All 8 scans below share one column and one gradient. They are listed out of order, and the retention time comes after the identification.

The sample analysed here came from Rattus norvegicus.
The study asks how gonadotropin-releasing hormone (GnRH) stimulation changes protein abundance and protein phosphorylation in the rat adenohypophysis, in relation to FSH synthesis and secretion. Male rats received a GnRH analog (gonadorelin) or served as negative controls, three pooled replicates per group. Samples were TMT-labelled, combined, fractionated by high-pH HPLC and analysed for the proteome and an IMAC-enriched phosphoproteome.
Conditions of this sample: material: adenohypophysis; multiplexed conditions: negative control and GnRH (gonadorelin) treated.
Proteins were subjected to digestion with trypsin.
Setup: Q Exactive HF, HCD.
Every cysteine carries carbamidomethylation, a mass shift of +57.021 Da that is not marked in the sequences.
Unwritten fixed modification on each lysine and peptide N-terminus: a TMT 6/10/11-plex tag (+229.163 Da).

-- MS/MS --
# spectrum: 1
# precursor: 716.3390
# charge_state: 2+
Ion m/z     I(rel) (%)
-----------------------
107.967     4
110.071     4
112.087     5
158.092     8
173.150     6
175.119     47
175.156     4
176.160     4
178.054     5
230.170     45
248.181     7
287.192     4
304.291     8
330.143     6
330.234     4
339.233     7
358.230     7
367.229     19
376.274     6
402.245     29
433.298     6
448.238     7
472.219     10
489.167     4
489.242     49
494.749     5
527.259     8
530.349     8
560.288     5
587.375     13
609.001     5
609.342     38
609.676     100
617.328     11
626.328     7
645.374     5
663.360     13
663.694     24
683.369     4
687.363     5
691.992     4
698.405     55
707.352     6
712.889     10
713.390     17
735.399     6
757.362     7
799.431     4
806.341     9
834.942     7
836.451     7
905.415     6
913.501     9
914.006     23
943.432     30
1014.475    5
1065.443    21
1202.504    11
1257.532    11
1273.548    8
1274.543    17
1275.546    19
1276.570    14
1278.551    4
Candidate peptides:
1) HCVMADAAGDR, 0.99
Fragment assignments: 175.119 [y_1], 489.242 [y_5], 806.341 [y_8], 905.415 [y_9], 1065.443 [y_10], 367.229 [b_1], 527.259 [b_2], 626.328 [b_3], 757.362 [b_4], 943.432 [b_6], 472.219 [b_6^2], 1014.475 [b_7], 158.092 [y_1-NH3], 330.143 [y_3-NH3], 339.233 [a_1], 110.071 [imm H], 112.087 [imm R-NH3], 230.170 [tag ion]
RT (min): 13.0

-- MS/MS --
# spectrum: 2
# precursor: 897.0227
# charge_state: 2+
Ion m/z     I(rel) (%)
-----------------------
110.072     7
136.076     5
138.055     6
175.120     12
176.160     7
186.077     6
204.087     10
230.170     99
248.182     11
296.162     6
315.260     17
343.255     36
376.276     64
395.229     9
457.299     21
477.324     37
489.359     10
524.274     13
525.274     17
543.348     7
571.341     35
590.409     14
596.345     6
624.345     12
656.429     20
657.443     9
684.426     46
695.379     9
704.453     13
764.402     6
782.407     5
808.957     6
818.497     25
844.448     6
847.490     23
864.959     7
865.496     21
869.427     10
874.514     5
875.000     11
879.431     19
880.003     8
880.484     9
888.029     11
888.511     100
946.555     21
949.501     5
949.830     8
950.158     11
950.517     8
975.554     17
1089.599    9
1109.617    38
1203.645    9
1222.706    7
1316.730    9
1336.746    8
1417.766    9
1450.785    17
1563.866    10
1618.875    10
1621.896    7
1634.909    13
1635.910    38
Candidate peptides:
1) LNNIYQNNLTK, 0.99
Fragment assignments: 376.276 [y_1], 477.324 [y_2], 590.409 [y_3], 704.453 [y_4], 818.497 [y_5], 946.555 [y_6], 1109.617 [y_7], 1222.706 [y_8], 1336.746 [y_9], 1450.785 [y_10], 343.255 [b_1], 457.299 [b_2], 571.341 [b_3], 684.426 [b_4], 847.490 [b_5], 975.554 [b_6], 1089.599 [b_7], 1203.645 [b_8], 1316.730 [b_9], 1417.766 [b_10], 315.260 [a_1], 543.348 [a_3], 656.429 [a_4], 888.511 [parent-NH3^2], 136.076 [imm Y], 230.170 [tag ion]
RT (min): 39.5

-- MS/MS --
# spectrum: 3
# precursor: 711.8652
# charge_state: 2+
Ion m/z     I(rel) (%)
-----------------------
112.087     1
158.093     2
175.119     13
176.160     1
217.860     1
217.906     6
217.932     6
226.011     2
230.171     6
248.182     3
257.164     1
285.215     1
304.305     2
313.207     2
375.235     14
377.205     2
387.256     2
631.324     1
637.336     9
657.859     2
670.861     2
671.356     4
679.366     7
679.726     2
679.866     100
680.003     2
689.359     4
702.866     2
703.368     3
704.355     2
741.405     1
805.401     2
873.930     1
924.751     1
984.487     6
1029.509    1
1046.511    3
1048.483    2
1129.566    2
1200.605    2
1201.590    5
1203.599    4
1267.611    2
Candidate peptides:
1) M[Oxidation]QQTAQDTVR, 0.99
Fragment assignments: 175.119 [y_1], 375.235 [y_3], 689.359 [y_6], 1046.511 [y_9], 377.205 [b_1], 805.401 [b_5], 1048.483 [b_7], 158.093 [y_1-NH3], 257.164 [y_2-NH3], 671.356 [y_6-H2O], 1029.509 [y_9-NH3], 741.405 [b_5-CH4SO], 984.487 [b_7-CH4SO], 679.866 [parent-CH4SO^2], 702.866 [parent-H2O^2], 112.087 [imm R-NH3], 230.171 [tag ion], 703.368 [parent-H2O^2 isotope]
RT (min): 9.5

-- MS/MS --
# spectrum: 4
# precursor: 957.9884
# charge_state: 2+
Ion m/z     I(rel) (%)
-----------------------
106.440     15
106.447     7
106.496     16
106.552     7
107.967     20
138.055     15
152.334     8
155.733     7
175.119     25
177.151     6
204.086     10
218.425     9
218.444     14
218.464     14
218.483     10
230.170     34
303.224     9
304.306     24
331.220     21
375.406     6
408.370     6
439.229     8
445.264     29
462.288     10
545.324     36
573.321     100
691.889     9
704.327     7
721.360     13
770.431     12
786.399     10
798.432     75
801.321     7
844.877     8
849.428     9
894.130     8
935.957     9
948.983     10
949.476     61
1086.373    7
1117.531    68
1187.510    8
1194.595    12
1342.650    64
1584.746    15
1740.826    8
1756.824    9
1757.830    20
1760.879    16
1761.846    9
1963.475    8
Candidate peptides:
1) TNQPQPGNQGPQTYR, 0.99
Fragment assignments: 175.119 [y_1], 439.229 [y_3], 721.360 [y_6], 849.428 [y_7], 1117.531 [y_10], 1342.650 [y_12], 1584.746 [y_14], 331.220 [b_1], 445.264 [b_2], 573.321 [b_3], 798.432 [b_5], 1194.595 [b_9], 1740.826 [b_14], 704.327 [y_6-NH3], 303.224 [a_1], 545.324 [a_3], 770.431 [a_5], 948.983 [parent-H2O^2], 949.476 [parent-NH3^2], 230.170 [tag ion]
RT (min): 14.9

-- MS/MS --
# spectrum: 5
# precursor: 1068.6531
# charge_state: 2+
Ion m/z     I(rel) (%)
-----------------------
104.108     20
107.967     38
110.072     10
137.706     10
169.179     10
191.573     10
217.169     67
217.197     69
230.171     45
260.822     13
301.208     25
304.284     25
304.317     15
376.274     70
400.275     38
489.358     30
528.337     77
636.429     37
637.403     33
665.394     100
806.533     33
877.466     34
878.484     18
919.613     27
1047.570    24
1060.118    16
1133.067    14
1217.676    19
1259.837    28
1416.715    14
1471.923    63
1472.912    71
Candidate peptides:
1) AVQHPDGLAVLGIFLK, 0.99
Fragment assignments: 376.274 [y_1], 489.358 [y_2], 636.429 [y_3], 806.533 [y_5], 919.613 [y_6], 1259.837 [y_10], 1471.923 [y_12], 301.208 [b_1], 400.275 [b_2], 528.337 [b_3], 665.394 [b_4], 877.466 [b_6], 1047.570 [b_8], 1217.676 [b_10], 637.403 [a_4], 1060.118 [parent-NH3^2], 110.072 [imm H], 230.171 [tag ion]
RT (min): 52.5

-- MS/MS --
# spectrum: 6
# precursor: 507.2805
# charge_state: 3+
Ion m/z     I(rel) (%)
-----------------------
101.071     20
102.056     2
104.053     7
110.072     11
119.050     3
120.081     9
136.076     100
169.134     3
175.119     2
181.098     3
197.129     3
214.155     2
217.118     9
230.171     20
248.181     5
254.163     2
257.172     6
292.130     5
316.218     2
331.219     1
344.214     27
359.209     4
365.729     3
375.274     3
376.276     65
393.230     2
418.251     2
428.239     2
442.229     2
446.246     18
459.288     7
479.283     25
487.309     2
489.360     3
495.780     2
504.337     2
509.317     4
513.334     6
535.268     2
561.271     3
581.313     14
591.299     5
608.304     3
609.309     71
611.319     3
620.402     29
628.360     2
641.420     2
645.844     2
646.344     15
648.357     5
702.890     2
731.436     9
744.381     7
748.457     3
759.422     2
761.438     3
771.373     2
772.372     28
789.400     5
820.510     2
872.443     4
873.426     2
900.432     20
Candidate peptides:
1) ESYYQLMK, 0.99
Fragment assignments: 376.276 [y_1], 254.163 [y_2^2], 620.402 [y_3], 748.457 [y_4], 581.313 [y_7^2], 359.209 [b_1], 446.246 [b_2], 609.309 [b_3], 772.372 [b_4], 900.432 [b_5], 731.436 [y_4-NH3], 428.239 [b_2-H2O], 591.299 [b_3-H2O], 331.219 [a_1], 418.251 [a_2], 744.381 [a_4], 292.130 [int. YQ], 101.071 [imm Q], 102.056 [imm E], 104.053 [imm M], 136.076 [imm Y], 230.171 [tag ion]
RT (min): 39.9

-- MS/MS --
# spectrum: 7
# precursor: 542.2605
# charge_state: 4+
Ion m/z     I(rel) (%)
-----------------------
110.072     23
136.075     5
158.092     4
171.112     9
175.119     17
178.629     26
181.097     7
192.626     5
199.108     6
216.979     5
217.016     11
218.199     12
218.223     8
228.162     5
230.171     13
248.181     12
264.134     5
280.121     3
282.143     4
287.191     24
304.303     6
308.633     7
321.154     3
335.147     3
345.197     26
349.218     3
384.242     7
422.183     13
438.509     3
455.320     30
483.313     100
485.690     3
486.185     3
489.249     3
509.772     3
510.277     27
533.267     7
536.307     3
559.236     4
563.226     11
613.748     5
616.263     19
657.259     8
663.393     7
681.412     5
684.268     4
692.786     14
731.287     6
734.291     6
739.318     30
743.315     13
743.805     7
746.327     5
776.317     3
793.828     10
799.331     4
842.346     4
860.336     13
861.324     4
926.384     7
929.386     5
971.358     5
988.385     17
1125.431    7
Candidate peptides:
1) GPVPTTASTHQEDGHSCR, 0.99
Fragment assignments: 175.119 [y_1], 335.147 [y_2], 422.183 [y_3], 559.236 [y_4], 280.121 [y_4^2], 616.263 [y_5], 308.633 [y_5^2], 731.287 [y_6], 860.336 [y_7], 988.385 [y_8], 1125.431 [y_9], 563.226 [y_9^2], 613.748 [y_10^2], 657.259 [y_11^2], 438.509 [y_11^3], 692.786 [y_12^2], 743.315 [y_13^2], 793.828 [y_14^2], 842.346 [y_15^2], 287.191 [b_1], 384.242 [b_2], 483.313 [b_3], 681.412 [b_5], 158.092 [y_1-NH3], 971.358 [y_8-NH3], 485.690 [y_8-H2O^2], 486.185 [y_8-NH3^2], 684.268 [y_12-NH3^2], 734.291 [y_13-H2O^2], 663.393 [b_5-H2O], 455.320 [a_3], 171.112 [int. PT-CO], 181.097 [int. PT-H2O], 199.108 [int. PT], 110.072 [imm H], 230.171 [tag ion]
RT (min): 11.3

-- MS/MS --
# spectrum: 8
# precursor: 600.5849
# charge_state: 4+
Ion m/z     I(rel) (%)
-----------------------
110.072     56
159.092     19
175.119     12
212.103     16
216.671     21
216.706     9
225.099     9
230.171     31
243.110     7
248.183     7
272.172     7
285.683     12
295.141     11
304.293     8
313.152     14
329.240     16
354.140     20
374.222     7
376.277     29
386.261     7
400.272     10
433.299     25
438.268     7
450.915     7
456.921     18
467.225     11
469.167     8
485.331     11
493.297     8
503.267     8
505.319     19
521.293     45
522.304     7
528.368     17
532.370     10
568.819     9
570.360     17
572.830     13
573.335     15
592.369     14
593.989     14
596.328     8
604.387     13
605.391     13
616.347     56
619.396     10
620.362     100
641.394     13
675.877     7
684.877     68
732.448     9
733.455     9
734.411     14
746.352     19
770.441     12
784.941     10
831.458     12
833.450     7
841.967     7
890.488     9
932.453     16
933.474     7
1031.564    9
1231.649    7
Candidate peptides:
1) SGFVPNTVHSSEEAVKPR, 0.99
Fragment assignments: 175.119 [y_1], 272.172 [y_2], 400.272 [y_5^2], 572.830 [y_8^2], 616.347 [y_9^2], 684.877 [y_10^2], 456.921 [y_10^3], 734.411 [y_11^2], 784.941 [y_12^2], 890.488 [y_14^2], 593.989 [y_14^3], 374.222 [b_2], 521.293 [b_3], 620.362 [b_4], 831.458 [b_6], 675.877 [y_10-H2O^2], 833.450 [y_13-NH3^2], 493.297 [a_3], 592.369 [a_4], 596.328 [parent-NH3^4], 212.103 [int. PN], 225.099 [int. HS], 295.141 [int. PNT-H2O], 313.152 [int. PNT], 528.368 [int. AVK], 110.072 [imm H], 230.171 [tag ion], 573.335 [y_8^2 isotope]
RT (min): 27.2